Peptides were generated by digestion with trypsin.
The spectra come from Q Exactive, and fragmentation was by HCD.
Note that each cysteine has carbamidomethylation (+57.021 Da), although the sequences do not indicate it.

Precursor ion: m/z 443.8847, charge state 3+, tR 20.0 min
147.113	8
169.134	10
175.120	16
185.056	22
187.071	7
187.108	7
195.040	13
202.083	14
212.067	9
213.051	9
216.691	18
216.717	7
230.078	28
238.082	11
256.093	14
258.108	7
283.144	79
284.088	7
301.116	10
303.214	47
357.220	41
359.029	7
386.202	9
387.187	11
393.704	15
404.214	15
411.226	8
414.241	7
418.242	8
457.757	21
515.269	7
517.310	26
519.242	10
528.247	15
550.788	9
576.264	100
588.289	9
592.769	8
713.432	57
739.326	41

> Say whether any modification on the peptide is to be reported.
None.

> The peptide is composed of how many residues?
It has 12 residues.

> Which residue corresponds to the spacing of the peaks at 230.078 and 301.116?
A gap of 71.038 fits alanine (A), residue mass 71.037.

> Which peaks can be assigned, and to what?
175.120: y1, 303.214: y2, 418.242: y3, 517.310: y4, 713.432: y6, 357.220: y6^2+, 414.241: y7^2+, 457.757: y8^2+, 515.269: y9^2+, 550.788: y10^2+, 230.078: b2, 301.116: b3, 212.067: b2-H2O, 213.051: b2-NH3, 284.088: b3-NH3, 202.083: a2, 187.071: AD internal, 411.226: PVVD internal

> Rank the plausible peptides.
DNADSNPVVDKR 0.99

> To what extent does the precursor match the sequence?
The expected m/z is 443.8846, making the error +0.2 ppm.

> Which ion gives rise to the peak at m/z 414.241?
Ion y7^2+ is the peak at m/z 414.241: the last 7 residues (NPVVDKR), charge 2+.

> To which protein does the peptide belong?
Kinectin 1 (KTN1, A0AAA9SFW6), residues 238 to 249.